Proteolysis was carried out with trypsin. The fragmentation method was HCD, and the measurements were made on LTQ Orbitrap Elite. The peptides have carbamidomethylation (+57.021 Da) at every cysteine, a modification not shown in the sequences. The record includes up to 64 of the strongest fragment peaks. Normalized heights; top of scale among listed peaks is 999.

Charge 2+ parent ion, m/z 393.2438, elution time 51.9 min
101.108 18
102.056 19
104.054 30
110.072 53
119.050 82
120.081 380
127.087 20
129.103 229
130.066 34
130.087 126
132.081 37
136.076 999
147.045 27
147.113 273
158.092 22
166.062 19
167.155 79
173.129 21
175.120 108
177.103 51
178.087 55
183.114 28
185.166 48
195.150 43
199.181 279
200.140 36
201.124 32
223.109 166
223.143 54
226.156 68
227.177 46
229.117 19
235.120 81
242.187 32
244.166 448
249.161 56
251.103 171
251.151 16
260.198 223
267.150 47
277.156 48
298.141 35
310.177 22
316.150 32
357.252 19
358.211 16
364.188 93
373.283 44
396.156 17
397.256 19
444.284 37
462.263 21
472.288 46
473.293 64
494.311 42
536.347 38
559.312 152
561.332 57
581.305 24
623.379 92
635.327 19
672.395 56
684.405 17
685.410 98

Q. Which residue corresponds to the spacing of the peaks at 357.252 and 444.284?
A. The step is 87.032; serine (S) has residue mass 87.032 and matches it.

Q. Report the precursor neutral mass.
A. Subtract 1.00728 from the m/z and multiply the result by 2: 784.473 Da.

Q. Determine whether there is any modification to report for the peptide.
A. No modification to report.

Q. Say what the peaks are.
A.
- y1, 147.11
- y2, 244.17
- y3, 357.25
- y4, 444.28
- y5, 559.31
- y6, 672.40
- b2, 227.18
- y1-H2O, 129.10
- y1-NH3, 130.09
- y2-H2O, 226.16
- a2, 199.18
- int IDS-H2O, 298.14
- int IDS, 316.15
- immonium K, 101.11

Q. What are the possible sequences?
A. LIDSLPK - almost certain

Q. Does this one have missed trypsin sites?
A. None present.

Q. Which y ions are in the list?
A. y1, y2, y3, y4, y5 and y6.